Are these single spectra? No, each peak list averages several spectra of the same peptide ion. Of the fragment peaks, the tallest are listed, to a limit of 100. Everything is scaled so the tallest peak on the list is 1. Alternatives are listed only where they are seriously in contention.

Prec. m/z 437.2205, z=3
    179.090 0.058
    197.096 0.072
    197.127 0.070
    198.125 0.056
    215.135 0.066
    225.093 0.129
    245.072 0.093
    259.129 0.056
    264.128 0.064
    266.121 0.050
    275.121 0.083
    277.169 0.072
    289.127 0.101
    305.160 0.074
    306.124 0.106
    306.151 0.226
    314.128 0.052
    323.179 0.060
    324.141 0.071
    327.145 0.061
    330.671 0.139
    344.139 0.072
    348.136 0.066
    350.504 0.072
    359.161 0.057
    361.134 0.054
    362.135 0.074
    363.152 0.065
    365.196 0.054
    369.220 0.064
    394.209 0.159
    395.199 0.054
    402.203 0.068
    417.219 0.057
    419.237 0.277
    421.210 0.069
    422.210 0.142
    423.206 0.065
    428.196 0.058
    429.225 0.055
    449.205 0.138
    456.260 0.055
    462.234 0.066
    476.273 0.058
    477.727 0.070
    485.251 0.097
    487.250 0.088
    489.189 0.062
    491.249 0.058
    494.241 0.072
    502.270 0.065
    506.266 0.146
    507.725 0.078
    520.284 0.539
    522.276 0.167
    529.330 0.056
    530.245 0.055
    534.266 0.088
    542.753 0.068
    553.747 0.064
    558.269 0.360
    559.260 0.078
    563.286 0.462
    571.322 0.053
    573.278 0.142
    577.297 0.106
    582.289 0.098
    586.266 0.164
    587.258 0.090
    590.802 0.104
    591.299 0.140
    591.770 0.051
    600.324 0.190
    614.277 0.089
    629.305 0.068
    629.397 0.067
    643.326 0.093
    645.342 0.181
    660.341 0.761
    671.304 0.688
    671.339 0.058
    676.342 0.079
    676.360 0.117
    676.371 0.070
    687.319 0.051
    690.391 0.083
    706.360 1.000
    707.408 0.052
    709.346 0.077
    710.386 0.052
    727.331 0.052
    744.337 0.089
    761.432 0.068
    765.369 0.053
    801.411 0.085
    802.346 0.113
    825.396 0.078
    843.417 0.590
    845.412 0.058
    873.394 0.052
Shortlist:
1. ELSHHWTLMR - high, 99%
PTMs: none | Theoretical neutral mass: 1308.6397 Da | Explained intensity: 33% | Bond coverage: 7 of 9
Fragment matches: a2 = 215.135 | y2-NH3 = 289.127 | y2 = 306.151 | y3-NH3 = 402.203 | y3 = 419.237 | y6++ = 422.210 | b4-H2O = 449.205 | y4-H2O = 502.270 | y4 = 520.284 | y8++ = 534.266 | b9-H2O++ = 559.260 | y9-NH3++ = 582.289 | b5-H2O = 586.266 | y9++ = 590.802 | y9++ isotope = 591.299 | y5 = 706.360 | y6-H2O = 825.396 | y6 = 843.417 | b7-H2O = 873.394

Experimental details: Source species: Zea mays. The peptide ions were fragmented by CID.